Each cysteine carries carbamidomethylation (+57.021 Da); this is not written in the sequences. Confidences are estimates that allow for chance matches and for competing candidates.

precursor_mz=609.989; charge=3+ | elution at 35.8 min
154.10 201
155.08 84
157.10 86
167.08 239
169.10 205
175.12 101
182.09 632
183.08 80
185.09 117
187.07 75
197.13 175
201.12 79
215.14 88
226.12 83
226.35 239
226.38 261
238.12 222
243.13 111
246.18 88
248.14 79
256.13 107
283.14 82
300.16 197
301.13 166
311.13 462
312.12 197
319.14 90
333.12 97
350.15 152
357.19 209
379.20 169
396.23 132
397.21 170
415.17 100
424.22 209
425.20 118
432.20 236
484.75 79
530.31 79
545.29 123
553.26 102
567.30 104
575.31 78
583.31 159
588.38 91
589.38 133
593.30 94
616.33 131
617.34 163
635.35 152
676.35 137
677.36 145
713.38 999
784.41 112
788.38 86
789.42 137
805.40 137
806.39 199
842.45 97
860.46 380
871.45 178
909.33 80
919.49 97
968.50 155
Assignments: y1 (175.12), b2 (197.13), internal-PGA (226.12), internal-APS-H2O (238.12), internal-APS (256.13), y5-NH3 2+ (300.16), y6 2+ (357.19), y3-NH3 (415.17), internal-PSAPA (424.22), y3 (432.20), y9 2+ (484.75), b5-H2O (530.31), y4 (545.29), y5 (616.33), b6-H2O (617.34), b6 (635.35), y6 (713.38), y7 (784.41), b8 (789.42), b9-H2O (842.45), b9 (860.46), y8 (871.45), y9 (968.50)
Match: PVHTLSPGAPSAPALPCR (prob. 99%)
Modified residues: only the fixed ones | Chemical formula: C80H130N24O23S | Intensity explained: 42% | Backbone bonds with an ion: 11 of 17 | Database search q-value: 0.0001 | From protein: Protein FAM110A (FAM110A, Q9BQ89) | Protein's organism: Homo sapiens | Observed mass: 1826.945 Da | Residues whose order the peaks leave open: P1-V2, H3-S6, P7-G8, P16-C17

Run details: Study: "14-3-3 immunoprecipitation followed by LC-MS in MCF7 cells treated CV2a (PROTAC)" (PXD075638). The sample originates from Homo sapiens. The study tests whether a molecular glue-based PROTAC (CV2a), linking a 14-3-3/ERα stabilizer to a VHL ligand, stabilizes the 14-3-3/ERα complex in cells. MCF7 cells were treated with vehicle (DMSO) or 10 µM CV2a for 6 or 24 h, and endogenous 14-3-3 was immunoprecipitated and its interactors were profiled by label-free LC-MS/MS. Conditions of this sample: strain: MCF7; material: cells; extract: pan-14-3-3 immunoprecipitation. Digestion was done with trypsin. Setup: Orbitrap Exploris 480, HCD.